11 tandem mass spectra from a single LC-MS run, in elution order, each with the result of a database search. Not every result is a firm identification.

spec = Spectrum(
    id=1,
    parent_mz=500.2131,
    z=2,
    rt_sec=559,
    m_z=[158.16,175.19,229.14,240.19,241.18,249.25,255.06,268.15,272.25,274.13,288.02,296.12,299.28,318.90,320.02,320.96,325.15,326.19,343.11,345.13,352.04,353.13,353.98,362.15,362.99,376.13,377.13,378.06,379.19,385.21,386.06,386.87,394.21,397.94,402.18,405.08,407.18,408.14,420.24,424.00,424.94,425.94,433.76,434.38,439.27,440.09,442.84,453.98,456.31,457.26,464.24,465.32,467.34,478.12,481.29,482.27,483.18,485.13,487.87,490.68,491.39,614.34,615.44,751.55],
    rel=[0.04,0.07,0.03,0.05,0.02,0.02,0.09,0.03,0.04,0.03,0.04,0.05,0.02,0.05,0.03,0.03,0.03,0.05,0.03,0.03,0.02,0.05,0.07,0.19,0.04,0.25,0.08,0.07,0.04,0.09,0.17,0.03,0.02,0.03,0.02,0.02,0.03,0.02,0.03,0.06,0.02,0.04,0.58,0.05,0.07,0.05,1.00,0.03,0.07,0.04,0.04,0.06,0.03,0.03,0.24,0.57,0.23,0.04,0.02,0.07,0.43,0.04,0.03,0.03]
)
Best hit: DIRDGGHDD
Reliability: 0.55
Close rivals: something else (confidence 0.45)
Peak annotations: 229.14 b2; 376.13 b7++; 385.21 b3; 386.06 y3; 386.87 y3 13C; 433.76 b8++ or y8-H2O++; 442.84 y8++ or y4; 482.27 b4-H2O; 491.39 precursor-H2O++; 614.34 b6

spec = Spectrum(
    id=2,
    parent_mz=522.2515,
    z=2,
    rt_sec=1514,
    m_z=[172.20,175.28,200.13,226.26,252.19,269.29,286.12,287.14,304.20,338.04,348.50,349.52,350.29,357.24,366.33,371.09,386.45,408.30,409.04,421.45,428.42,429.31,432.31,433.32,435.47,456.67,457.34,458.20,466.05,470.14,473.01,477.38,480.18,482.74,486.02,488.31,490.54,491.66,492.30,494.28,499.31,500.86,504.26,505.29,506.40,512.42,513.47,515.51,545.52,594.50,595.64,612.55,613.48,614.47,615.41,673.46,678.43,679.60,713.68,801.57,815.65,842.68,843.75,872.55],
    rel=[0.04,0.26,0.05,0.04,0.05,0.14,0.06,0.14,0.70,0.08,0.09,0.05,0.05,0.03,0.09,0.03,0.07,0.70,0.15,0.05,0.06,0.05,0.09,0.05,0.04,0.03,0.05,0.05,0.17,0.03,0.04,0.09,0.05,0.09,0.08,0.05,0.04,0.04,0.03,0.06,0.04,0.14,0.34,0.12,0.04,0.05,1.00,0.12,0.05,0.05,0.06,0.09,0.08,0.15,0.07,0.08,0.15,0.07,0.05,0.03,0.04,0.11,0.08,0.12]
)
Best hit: MAHLSAEER
Reliability: 0.35
Close rivals: something else (confidence 0.65)
Peak annotations: 175.28 y1; 286.12 y2-H2O; 287.14 y2-NH3 or y5-H2O++; 304.20 y2; 504.26 y4; 505.29 y4 13C; 513.47 precursor-H2O++

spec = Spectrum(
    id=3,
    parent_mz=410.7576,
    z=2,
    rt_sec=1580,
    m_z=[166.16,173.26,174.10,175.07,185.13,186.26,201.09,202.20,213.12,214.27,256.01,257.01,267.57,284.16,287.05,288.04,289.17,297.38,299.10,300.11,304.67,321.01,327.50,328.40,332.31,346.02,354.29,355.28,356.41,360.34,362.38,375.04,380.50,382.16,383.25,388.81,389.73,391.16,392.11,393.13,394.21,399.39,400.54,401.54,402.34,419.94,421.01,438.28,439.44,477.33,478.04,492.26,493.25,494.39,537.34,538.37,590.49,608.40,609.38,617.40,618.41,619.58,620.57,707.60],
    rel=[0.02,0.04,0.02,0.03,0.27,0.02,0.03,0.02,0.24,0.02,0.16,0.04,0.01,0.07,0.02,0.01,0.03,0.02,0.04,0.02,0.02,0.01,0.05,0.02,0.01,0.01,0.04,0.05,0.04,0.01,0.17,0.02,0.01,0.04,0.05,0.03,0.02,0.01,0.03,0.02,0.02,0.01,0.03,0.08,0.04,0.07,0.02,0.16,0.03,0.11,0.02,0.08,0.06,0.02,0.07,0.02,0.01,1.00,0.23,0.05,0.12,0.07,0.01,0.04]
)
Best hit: IVAVPHGK
Reliability: 0.80
Close rivals: something else (confidence 0.20)
Peak annotations: 185.13 a2; 213.12 b2; 284.16 b3; 304.67 y6++; 355.28 a4; 383.25 b4; 438.28 y4; 439.44 y4 13C; 537.34 y5; 538.37 y5 13C; 608.40 y6; 609.38 y6 13C; 617.40 b6

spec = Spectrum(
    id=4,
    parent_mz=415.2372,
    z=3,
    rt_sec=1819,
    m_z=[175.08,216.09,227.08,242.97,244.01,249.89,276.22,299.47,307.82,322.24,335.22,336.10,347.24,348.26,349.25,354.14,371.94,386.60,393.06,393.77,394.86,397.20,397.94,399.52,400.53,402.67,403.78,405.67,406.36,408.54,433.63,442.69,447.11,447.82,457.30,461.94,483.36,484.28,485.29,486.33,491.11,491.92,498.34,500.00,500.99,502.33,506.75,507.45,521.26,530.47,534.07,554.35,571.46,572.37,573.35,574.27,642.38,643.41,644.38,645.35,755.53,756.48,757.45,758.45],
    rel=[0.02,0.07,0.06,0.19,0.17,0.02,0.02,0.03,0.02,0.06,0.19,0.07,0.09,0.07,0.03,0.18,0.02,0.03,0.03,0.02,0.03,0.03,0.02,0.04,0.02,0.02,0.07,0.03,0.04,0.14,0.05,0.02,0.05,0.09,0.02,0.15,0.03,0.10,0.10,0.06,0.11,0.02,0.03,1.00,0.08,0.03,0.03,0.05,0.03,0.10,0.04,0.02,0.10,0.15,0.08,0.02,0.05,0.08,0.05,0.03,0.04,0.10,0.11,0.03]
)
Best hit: not identified

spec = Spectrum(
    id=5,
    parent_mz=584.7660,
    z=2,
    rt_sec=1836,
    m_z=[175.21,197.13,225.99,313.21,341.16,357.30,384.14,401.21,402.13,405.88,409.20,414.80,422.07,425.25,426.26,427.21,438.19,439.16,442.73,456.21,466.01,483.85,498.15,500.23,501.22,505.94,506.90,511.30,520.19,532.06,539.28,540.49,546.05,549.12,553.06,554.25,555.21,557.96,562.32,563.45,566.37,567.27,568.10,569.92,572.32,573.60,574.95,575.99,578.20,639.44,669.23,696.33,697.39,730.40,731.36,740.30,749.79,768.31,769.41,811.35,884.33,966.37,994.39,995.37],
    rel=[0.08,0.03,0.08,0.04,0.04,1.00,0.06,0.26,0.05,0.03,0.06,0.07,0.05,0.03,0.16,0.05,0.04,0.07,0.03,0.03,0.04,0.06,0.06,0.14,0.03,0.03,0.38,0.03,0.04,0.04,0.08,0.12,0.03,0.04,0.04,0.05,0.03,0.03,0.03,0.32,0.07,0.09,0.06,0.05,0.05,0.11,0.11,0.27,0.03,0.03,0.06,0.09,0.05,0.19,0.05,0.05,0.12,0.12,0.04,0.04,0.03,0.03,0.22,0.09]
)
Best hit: no reliable match

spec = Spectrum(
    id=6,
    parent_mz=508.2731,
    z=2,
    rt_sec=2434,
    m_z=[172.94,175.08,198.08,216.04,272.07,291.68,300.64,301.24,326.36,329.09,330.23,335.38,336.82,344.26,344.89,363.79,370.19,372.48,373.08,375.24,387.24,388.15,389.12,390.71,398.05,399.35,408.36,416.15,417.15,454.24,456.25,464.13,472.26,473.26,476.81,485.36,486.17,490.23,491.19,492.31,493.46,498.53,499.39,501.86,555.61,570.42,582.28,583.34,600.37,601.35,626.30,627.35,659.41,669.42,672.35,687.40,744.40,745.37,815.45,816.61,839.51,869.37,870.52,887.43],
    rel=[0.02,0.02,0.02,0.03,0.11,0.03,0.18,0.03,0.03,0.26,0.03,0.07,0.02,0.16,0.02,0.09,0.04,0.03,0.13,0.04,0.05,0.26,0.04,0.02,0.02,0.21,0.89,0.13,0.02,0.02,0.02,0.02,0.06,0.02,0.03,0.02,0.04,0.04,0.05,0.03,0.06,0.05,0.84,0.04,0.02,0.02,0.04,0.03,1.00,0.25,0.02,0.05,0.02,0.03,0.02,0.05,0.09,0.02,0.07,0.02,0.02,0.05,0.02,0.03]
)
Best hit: no confident match

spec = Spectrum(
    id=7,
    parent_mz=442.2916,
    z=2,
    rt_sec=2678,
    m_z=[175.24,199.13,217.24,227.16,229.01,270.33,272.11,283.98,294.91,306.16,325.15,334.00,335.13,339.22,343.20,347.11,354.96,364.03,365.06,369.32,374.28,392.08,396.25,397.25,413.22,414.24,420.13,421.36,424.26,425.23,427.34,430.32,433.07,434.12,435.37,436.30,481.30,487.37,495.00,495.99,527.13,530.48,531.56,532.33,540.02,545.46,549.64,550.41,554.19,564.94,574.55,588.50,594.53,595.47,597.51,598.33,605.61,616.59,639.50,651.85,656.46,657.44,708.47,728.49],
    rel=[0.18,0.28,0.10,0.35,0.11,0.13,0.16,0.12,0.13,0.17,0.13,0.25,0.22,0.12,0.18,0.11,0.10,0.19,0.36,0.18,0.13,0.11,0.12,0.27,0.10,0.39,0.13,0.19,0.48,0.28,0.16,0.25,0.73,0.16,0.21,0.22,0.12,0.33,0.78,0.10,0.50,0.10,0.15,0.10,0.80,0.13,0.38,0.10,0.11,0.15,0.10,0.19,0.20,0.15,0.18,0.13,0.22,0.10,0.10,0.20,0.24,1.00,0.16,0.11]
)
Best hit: IIGILQAR
Reliability: 0.50
Close rivals: something else (confidence 0.50)
Peak annotations: 175.24 y1; 199.13 a2; 227.16 b2; 374.28 y3; 397.25 b4; 433.07 precursor-H2O++; 487.37 y4; 657.44 y6

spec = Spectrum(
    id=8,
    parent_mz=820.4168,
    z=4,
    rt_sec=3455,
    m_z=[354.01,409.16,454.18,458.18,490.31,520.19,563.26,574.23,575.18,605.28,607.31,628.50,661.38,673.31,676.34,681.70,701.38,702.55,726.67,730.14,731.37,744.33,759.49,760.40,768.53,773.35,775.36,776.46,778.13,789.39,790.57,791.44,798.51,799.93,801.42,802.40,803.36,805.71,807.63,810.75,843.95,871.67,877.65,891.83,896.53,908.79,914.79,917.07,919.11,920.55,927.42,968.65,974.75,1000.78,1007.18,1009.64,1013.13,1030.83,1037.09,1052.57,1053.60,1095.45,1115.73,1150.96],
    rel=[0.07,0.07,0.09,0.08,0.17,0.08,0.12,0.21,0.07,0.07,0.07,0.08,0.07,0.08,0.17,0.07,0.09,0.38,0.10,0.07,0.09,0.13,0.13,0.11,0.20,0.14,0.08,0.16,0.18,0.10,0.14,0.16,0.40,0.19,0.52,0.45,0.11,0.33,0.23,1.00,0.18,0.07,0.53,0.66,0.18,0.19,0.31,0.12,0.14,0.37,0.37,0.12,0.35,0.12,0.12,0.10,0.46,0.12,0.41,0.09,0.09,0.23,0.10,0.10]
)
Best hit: none found

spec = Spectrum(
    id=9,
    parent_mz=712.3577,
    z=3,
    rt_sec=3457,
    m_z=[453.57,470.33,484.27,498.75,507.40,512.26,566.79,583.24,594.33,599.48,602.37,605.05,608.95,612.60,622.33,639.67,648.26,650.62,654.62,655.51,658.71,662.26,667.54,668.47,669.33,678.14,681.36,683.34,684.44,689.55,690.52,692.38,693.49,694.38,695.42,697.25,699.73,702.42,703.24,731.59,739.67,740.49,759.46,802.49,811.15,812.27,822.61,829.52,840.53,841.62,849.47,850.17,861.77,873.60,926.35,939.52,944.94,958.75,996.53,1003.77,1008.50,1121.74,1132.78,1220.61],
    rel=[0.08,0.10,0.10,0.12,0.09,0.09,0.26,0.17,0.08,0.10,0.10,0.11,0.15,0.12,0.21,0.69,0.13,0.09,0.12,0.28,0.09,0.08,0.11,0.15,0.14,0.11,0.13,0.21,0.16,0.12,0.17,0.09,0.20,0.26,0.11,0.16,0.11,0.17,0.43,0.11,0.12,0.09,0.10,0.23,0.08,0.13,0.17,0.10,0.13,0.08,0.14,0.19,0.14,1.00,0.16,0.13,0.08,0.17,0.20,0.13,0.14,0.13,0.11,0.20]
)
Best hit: VRDLIAATYPEFHDFNAR
Reliability: 0.85
Close rivals: something else (confidence 0.15)
Peak annotations: 484.27 b4; 507.40 y4; 566.79 y9++; 622.33 y5; 639.67 y10-H2O++ or y10-NH3++; 648.26 y10++; 668.47 b6; 759.46 y6; 840.53 b8; 841.62 b8 13C

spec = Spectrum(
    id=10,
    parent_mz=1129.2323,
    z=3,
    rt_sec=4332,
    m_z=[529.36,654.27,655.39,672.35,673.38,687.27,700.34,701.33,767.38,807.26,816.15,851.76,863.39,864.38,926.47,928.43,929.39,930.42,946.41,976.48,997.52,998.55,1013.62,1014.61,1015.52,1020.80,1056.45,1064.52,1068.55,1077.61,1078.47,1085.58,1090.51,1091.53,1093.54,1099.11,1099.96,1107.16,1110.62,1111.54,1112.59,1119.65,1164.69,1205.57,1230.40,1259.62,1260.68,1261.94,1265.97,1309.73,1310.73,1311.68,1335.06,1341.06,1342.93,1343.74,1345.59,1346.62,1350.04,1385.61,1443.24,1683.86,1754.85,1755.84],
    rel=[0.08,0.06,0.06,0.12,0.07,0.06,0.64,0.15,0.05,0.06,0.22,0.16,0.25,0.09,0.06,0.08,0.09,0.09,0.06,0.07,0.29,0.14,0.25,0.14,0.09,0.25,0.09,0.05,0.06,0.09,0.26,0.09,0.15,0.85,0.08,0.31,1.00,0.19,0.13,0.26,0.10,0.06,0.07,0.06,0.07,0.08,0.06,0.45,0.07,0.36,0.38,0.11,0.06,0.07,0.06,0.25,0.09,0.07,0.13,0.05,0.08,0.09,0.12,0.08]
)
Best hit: not identified

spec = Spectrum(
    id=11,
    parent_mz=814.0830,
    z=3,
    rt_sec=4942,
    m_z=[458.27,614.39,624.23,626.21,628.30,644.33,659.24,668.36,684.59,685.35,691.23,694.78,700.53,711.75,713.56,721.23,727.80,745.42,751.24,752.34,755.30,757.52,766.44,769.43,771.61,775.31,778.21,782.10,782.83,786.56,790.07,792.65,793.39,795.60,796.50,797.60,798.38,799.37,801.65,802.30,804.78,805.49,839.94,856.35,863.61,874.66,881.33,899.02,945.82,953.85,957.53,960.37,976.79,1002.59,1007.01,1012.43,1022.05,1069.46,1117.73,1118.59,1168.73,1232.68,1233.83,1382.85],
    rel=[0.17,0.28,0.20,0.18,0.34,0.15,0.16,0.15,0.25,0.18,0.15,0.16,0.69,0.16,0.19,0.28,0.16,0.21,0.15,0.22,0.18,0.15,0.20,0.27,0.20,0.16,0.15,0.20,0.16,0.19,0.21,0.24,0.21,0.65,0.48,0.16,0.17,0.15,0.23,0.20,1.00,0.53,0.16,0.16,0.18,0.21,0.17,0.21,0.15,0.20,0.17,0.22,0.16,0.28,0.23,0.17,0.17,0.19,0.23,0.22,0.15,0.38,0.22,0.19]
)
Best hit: none found

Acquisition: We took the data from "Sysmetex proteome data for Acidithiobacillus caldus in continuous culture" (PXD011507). The sample originates from Acidithiobacillus caldus. Acetone-precipitated proteins dissolved in urea/thiourea, reduced with DTT, alkylated with iodoacetamide, digested with LysC then trypsin, desalted on STAGE tips; nano-LC with a 180 min gradient, Orbitrap MS/MS, positive mode, data-dependent acquisition. The sample: strain: DSM 8584; genome: GCF_000175575.2; setting: axenic continuous culture, 38 °C; medium: Mackintosh basal salt medium with 5 mM potassium tetrathionate, pH 2.0. The digestion used trypsin. How were the spectra acquired? On LTQ Orbitrap Elite, using CID. Fragment m/z values are accurate only to about 0.5.